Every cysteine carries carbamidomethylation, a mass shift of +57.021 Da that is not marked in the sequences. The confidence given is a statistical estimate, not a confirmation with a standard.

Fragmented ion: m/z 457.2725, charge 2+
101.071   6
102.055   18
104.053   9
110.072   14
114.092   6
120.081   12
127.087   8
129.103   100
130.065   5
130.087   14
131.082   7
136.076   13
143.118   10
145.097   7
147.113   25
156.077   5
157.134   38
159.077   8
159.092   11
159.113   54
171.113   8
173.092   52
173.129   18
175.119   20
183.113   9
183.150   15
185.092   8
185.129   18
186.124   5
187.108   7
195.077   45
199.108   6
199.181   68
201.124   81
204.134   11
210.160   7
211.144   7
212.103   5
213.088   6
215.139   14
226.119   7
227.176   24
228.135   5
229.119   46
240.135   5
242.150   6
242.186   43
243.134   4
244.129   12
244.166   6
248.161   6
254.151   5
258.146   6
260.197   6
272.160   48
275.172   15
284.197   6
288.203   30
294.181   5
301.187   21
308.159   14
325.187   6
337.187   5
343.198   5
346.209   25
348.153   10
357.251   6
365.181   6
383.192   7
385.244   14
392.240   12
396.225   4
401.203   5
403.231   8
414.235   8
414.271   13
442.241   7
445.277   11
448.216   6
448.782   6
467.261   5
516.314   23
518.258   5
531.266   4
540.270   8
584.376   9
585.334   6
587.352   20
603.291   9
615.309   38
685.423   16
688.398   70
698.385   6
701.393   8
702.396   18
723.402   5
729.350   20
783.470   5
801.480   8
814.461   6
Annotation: 173.092 -> y2, 301.187 -> y3, 414.271 -> y4, 584.376 -> y6, 685.423 -> y7, 814.461 -> y8, 229.119 -> b2, 201.124 -> a2, 102.055 -> immonium E
Best candidate: VETGILKPG
Match confidence: 0.85
Other candidates: nothing close
Modifications: none; Formula: C41H72N10O13; Theoretical neutral mass: 912.5280 Da; Cleavages seen: 6 of 8; Order not shown by the fragments: G4-I5, P8-G9

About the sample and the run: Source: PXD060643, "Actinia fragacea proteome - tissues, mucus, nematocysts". The sample material stems from Actinia fragacea. Sample conditions: extract: SDT buffer protein extract, trypsin digest. For digestion, trypsin was used. Measured on Q Exactive HF (HCD).